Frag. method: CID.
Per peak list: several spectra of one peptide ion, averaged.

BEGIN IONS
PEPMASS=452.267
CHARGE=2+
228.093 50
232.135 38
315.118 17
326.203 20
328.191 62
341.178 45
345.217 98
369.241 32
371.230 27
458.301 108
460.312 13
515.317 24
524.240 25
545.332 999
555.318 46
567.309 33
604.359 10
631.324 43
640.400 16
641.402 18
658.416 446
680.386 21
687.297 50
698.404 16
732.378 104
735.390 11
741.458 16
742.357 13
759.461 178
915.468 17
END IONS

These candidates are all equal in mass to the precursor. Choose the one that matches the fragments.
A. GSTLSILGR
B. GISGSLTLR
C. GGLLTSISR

Answer A: GSTLSILGR. Matching b and y ions: 6 for A, 0 for B and 0 for C.

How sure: very high
Fragment annotation: 232.14: y2, 345.22: y3, 458.30: y4, 545.33: y5, 658.42: y6, 759.46: y7, 328.19: y3-NH3, 640.40: y6-H2O, 741.46: y7-H2O, 371.23: y7-H2O 2+, 228.09: b3-H2O, 341.18: b4-H2O